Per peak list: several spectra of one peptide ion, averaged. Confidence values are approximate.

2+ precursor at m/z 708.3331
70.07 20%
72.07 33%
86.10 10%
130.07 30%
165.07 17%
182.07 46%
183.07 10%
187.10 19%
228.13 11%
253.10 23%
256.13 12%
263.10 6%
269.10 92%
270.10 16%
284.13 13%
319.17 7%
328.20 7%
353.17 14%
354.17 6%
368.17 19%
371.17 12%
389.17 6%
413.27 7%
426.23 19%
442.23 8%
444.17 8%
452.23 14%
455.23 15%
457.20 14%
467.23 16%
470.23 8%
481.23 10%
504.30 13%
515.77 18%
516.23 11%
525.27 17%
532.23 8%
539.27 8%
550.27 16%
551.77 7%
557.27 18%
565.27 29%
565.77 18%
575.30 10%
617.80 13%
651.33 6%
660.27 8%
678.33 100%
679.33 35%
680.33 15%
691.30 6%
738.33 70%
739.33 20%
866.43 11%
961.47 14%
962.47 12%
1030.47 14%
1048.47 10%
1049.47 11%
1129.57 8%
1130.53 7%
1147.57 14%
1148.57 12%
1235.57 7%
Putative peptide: HDPSLQPWSVSY
Est. probability: 99%
PTMs: none
Formula: C65H90N16O20
Monoisotopic mass: 1414.6517 Da
Protein's organism: Rattus norvegicus
Assigned peaks: 70.07 is imm P; 72.07 is imm V; 86.10 is imm L/I; 165.07 is y1-17; 182.07 is y1; 253.10 is b2; 269.10 is y2; 368.17 is y3; 455.23 is y4; 532.23 is b5-18; 550.27 is b5; 617.80 is b11^2+; 660.27 is b6-18; 678.33 is b6; 679.33 is b6 iso1; 738.33 is y6; 739.33 is y6 iso1; 866.43 is y7; 961.47 is b8; 1030.47 is b9-18; 1048.47 is b9; 1049.47 is y9-17; 1129.57 is b10-18; 1147.57 is b10; 1148.57 is b10 iso1

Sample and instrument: Species: Rattus norvegicus. The technique used to fragment the peptides was CID. Fragment tolerance: 0.5 m/z.